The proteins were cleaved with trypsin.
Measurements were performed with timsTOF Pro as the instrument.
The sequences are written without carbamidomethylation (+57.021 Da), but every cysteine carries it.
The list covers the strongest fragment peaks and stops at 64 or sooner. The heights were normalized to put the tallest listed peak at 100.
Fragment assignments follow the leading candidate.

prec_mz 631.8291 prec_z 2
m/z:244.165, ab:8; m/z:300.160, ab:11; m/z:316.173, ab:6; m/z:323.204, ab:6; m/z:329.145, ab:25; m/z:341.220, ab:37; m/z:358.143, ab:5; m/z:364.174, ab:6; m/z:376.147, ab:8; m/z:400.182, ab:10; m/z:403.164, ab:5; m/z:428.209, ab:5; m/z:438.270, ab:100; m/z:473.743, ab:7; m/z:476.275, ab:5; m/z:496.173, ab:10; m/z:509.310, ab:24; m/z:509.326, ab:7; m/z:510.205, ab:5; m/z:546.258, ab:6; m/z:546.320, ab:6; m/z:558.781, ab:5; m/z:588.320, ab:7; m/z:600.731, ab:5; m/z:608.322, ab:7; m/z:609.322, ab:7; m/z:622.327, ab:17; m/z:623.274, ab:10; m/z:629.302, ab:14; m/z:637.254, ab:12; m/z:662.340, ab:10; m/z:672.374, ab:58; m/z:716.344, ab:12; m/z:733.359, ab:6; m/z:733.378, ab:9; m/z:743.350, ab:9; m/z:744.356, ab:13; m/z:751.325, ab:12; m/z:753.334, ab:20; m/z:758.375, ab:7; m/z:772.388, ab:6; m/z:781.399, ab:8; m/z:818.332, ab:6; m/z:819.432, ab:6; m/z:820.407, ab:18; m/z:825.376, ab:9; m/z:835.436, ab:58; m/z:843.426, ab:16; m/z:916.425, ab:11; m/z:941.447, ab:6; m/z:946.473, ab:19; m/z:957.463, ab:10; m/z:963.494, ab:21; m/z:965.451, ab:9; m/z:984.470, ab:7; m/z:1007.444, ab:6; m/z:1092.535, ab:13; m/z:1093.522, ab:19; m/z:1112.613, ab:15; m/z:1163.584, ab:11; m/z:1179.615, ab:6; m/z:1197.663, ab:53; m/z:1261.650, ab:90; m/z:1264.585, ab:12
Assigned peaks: 438.270 is y4, 835.436 is y7, 672.374 is y6, 341.220 is y3, 329.145 is int. AEQ, 509.310 is y5, 963.494 is y8, 946.473 is y8-NH3, 1092.535 is y9, 1163.584 is y10, 300.160 is b3, 825.376 is b7, 244.165 is y2, 473.743 is y8-NH3++, 428.209 is b4
Candidates:
1) VAEQYYAPPPK - 0.99
PTMs: none; Error: +7.4 ppm; Share of listed intensity explained: 42%; Cleavages seen: 9 of 10; Neutral mass: 1261.644 Da; Order not fixed by the main ion series: P10-K11